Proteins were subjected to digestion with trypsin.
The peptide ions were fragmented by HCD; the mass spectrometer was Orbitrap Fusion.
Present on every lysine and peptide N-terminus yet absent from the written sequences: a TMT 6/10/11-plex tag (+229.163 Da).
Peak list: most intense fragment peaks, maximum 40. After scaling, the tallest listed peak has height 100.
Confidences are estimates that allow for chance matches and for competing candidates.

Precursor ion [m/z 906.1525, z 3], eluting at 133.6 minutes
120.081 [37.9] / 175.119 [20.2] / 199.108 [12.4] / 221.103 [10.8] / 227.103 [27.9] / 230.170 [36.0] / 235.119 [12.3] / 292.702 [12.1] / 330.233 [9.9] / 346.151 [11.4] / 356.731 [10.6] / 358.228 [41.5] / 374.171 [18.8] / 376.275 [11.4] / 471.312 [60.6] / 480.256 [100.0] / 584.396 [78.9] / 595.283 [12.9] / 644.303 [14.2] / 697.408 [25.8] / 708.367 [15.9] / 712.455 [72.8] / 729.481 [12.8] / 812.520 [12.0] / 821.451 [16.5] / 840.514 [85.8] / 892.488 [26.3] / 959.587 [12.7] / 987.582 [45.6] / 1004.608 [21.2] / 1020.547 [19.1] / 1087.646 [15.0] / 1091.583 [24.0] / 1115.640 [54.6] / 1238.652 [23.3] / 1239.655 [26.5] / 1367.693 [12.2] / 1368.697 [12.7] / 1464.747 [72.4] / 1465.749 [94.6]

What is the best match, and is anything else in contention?
QLLQQFQHPEFAQAIIDFASR (99%)

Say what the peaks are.
120.081 = F immonium, 175.119 = y1, 199.108 = int. PE-CO, 227.103 = int. PE, 230.170 = intact tag, 235.119 = int. HP, 330.233 = a1, 358.228 = b1, 374.171 = int. PEF, 471.312 = b2, 480.256 = y4, 584.396 = b3, 595.283 = y5, 644.303 = int. PEFAQA, 708.367 = y6, 712.455 = b4, 812.520 = a5, 821.451 = y7, 840.514 = b5, 892.488 = y8, 959.587 = a6, 987.582 = b6, 1020.547 = y9, 1087.646 = a7, 1091.583 = y10, 1115.640 = b7, 1238.652 = y11, 1239.655 = y11 isotope, 1367.693 = y12, 1368.697 = y12 isotope, 1464.747 = y13, 1465.749 = y13 isotope

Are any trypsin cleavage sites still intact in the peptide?
None were missed.

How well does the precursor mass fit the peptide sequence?
That is an error of +0.8 ppm, since the calculated m/z is 906.1518.

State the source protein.
GH11143p (Dci, Q8MR61), residues 239 to 259.

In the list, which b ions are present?
b1, b2, b3, b4, b5, b6 and b7.